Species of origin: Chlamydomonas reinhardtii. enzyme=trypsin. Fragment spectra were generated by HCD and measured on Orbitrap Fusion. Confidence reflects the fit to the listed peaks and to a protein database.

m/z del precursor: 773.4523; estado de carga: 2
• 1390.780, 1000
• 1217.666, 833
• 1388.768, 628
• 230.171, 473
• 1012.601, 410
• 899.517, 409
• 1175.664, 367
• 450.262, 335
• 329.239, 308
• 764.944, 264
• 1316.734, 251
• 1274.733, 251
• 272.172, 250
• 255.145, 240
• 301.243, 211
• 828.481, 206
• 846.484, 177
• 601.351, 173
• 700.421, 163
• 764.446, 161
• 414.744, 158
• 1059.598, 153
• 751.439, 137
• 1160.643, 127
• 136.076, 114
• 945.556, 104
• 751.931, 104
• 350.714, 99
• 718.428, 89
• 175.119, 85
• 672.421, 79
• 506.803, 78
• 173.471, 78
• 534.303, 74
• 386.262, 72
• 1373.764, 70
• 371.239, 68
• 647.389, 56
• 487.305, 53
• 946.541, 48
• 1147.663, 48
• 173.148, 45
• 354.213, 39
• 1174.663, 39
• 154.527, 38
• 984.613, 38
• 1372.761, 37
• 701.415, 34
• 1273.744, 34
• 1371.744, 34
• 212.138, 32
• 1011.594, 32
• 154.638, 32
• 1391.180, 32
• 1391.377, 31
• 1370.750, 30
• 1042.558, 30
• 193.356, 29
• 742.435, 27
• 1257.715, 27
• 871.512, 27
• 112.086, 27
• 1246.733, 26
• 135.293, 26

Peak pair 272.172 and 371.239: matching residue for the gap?
The observed gap, 99.067, agrees with the residue mass of valine (V), 99.068.

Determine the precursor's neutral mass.
1544.890 Da = 2 × (m/z − 1.00728).

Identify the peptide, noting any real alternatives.
[+229.1629]-VGTNVQALYVPR (secure)

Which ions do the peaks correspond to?
1217.666 is y11 | 230.171 is intact tag | 1012.601 is b8 | 899.517 is b7 | 1175.664 is b9 | 329.239 is b1 | 764.944 is prec-NH3++ | 1274.733 is b10 | 272.172 is y2 | 255.145 is y2-NH3 | 301.243 is a1 | 828.481 is b6 | 846.484 is y7 | 601.351 is b4 | 700.421 is b5 | 764.446 is prec-H2O++ | 1059.598 is y9 | 1160.643 is y10 | 136.076 is Imm-Y | 945.556 is y8 | 718.428 is y6 | 175.119 is y1 | 672.421 is a5 | 534.303 is y4 | 386.262 is b2 | 371.239 is y3 | 647.389 is y5 | 487.305 is b3 | 1147.663 is a9 | 354.213 is y3-NH3 | 1257.715 is b10-NH3 | 112.086 is Imm-R-NH3 | 1246.733 is a10

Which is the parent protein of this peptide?
Uncharacterized protein (CHLRE_09g392867v5, A0A2K3DCH9), residues 2711 to 2722 (shared; other genes: 1).

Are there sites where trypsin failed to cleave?
Count: 0.

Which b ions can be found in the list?
b1, b2, b3, b4, b5, b6, b7, b8, b9 and b10.

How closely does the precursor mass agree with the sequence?
Calculation gives m/z 773.4512, hence an error of +1.5 ppm.